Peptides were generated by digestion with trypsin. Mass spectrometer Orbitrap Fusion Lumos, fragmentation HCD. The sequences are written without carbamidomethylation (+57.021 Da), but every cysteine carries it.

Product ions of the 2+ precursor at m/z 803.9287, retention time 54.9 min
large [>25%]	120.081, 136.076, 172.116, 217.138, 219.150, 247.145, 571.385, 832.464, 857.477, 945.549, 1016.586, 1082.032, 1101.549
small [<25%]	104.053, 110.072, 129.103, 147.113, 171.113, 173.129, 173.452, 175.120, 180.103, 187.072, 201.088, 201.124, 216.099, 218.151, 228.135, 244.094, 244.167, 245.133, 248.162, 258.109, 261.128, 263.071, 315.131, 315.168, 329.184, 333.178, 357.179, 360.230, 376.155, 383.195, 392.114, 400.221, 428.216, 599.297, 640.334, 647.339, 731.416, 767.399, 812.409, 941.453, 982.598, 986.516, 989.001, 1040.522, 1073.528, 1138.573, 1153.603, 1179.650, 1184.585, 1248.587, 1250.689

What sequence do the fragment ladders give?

From precursor m/z 803.9287 and charge 2+, the neutral mass comes to 1605.843 Da.

Take water plus a proton (19.018) as the start and read the y series from the C-terminus:
y1 147.113: +128.095 = K
y2 248.162: +101.049 = T
y ion 571.385: +323.223 = a stretch that the mass alone does not identify
y ion 731.416: +160.031 = C(+57.02)
y ion 832.464: +101.048 = T
y ion 945.549: +113.085 = L/I
y ion 1016.586: +71.037 = A
y ion 1179.650: +163.064 = Y
y ion 1250.689: +71.039 = A
The gap from the last y ion to the whole peptide (MH+) is 356.16, which corresponds to a stretch that the mass alone does not identify

b series (read from the N-terminus; start 1.007, a proton):
b2 171.113: +170.106 = possibly A + V, or G + L/I (order not shown)
b3 228.135: +57.022 = G
b4 357.179: +129.044 = E
b5 428.216: +71.037 = A

Result: [170.106 Da]GEAYALTC[323.223 Da]TK, incomplete where a mass is shown. L stands for leucine or isoleucine, which have the same mass.

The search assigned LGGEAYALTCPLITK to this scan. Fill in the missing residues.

Gap 170.106 -> LG (170.106)
Gap 323.223 -> PLI (323.221)
The peptide's calculated mass is 1605.844 Da.

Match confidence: 0.99
Peak annotations:
ion	m/z
y1	147.113
y2	248.162
y5	571.385
y6	731.416
y7	832.464
y8	945.549
y9	1016.586
y10	1179.650
y11	1250.689
b2	171.113
b3	228.135
b4	357.179
b5	428.216
y1-H2O	129.103
a4	329.184
a5	400.221
internal GGE	244.094
internal GEA	258.109
internal GGEA	315.131
imm Y	136.076
Probable second peptide in the scan: MLGESNELHDKLVENVNYFR (3+), giving y1 175.120, b2 245.133, y4 599.297, y6 812.409, y7 941.453, y8 1040.522, y9 1153.603